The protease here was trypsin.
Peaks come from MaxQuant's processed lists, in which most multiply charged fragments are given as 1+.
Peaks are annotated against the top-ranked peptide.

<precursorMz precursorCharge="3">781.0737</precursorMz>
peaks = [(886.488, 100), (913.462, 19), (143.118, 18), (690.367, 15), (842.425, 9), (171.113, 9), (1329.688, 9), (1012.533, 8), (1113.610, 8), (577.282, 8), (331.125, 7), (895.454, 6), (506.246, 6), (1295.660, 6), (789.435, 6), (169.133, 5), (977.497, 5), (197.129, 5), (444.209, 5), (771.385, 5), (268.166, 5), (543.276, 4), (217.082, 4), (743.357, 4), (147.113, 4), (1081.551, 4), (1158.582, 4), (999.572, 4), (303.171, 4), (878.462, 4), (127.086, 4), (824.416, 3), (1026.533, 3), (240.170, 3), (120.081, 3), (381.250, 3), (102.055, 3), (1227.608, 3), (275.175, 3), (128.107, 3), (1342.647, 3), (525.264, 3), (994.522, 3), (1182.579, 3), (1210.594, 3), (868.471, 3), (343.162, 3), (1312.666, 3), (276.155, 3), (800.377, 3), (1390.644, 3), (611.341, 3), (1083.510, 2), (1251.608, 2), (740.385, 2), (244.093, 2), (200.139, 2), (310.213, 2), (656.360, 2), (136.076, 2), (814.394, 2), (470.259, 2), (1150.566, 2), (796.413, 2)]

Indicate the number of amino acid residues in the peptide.
Peptide length = 23 residues.

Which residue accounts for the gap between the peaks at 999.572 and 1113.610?
Observed 114.038, residue mass 114.043, matched to asparagine (N).

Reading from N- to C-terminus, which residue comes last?
K, lysine.

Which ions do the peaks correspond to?
y(1) +K (147.113) | y(2) +E (276.155) | y(4) +TE (506.246) | y(5) +A (577.282) | y(6) +L (690.367) | y(7) +V (789.435) | y(8) +P (886.488) | y(9) +L (999.572) | y(10) +N (1113.610) | y(12) +SE (1329.688) | b(2) +AV (171.113) | b(4) +GD (343.162) | b(5) +T (444.209) | b(6) +V (543.276) | b(7) +L (656.360) | b(8) +D (771.385) | b(9) +A (842.425) | b(10) +A (913.462) | b(11) +V (1012.533) | b(14) +SEN (1342.647) | y(8)-H2O (868.471) | y(12)-NH3 (1312.666) | b(6)-H2O (525.264) | b(9)-H2O (824.416) | b(10)-H2O (895.454) | b(11)-H2O (994.522) | b(12)-H2O (1081.551) | b(13)-H2O (1210.594) | a(2) (143.118) | a(3) (200.139) | int PV-CO (169.133) | int PV (197.129) | int DT (217.082) | int EN (244.093) | int LPV (310.213) | int SEN (331.125) | int PVLA (381.250) | int PVLATE (611.341) | imm E (102.055)

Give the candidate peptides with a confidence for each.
{"AVGDTVLDAAVSENLPVLATEEK": "almost certain, 99%"}

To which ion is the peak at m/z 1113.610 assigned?
At m/z 1113.610 the ion is y(10), which denotes the last 10 residues (NLPVLATEEK), charge 1+.

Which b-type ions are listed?
b2, b4, b5, b6, b7, b8, b9, b10, b11 and b14.

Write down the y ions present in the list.
y1, y2, y4, y5, y6, y7, y8, y9, y10 and y12.

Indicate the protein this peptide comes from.
UPF0603 protein At1g54780, chloroplastic (LOC104223792, A0A1U7W4S0, Nicotiana sylvestris), residues 200 to 222; number of other genes with the same peptide: 1.